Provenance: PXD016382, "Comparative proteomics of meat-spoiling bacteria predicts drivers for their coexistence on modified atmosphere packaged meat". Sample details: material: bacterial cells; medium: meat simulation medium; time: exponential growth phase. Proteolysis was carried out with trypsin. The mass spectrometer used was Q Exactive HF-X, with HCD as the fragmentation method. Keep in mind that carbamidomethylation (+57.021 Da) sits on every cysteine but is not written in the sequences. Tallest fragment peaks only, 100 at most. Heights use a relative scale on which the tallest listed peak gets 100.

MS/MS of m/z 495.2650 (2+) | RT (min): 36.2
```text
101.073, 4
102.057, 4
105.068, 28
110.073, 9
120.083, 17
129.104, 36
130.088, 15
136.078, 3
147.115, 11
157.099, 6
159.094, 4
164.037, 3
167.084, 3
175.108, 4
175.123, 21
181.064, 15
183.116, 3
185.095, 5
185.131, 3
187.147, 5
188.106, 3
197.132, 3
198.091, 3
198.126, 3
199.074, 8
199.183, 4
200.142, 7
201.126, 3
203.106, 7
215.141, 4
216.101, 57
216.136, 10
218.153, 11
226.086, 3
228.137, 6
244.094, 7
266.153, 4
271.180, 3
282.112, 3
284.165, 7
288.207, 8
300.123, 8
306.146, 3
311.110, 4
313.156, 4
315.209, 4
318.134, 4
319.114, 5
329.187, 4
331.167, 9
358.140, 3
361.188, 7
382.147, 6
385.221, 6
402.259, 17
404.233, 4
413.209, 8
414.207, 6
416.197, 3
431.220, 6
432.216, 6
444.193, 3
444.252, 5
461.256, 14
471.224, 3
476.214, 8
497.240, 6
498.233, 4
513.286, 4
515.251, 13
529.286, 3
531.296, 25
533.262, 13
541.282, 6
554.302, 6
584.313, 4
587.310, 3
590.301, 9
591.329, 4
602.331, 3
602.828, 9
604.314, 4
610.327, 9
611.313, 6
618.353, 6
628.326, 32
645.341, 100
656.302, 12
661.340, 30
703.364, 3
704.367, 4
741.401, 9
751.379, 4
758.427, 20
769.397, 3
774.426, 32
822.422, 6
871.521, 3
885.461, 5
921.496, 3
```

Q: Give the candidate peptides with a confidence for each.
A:
1. SQIAEGWAK (0.99)

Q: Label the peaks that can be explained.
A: 101.073 is Q immonium | 102.057 is E immonium | 129.104 is y1-H2O | 130.088 is y1-NH3 | 147.115 is y1 | 159.094 is W immonium | 188.106 is a2 | 198.091 is b2-H2O | 199.074 is b2-NH3 | 200.142 is y2-H2O | 201.126 is y2-NH3 | 216.101 is b2 | 218.153 is y2 | 329.187 is b3 | 404.233 is y3 | 444.193 is AEGW internal | 461.256 is y4 | 590.301 is y5 | 661.340 is y6 | 774.426 is y7 | 885.461 is y8-NH3

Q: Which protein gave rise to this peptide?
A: Arsenate reductase (arsC, A0A2X0S3B5, Brochothrix thermosphacta), residues 17 to 25.